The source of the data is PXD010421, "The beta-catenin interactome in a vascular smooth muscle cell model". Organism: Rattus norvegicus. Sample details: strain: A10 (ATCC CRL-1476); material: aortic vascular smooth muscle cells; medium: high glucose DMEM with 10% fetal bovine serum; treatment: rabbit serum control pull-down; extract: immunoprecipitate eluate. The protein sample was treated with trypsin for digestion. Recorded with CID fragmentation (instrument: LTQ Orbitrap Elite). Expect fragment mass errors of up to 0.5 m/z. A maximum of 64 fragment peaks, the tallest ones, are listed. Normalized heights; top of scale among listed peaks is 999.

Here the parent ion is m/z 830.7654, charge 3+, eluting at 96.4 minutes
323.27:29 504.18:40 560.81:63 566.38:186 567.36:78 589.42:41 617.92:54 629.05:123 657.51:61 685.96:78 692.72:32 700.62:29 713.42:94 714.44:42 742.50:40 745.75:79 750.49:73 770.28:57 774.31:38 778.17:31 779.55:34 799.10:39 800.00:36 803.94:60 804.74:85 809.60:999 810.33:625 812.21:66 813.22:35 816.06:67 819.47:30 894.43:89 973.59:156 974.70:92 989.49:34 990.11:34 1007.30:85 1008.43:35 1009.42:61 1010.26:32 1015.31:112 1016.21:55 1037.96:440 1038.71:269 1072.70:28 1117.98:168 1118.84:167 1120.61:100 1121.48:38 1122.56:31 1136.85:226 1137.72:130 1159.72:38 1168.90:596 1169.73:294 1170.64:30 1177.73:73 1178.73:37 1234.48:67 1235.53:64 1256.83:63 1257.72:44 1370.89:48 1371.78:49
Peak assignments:
b11++	629.05
y9 or b10	1120.61
b8	894.43
b9 or y8	1007.30
y13++	799.10
Best hit: GFNLC[Carbamidomethyl]AAC[Carbamidomethyl]LLHILWTFTLSPR (strong, 90%)
Modifications: carbamidomethylation on C5 and carbamidomethylation on C8; Theoretical neutral mass: 2489.2712 Da; Error: +1.3 ppm; Bonds covered: 2 of 20; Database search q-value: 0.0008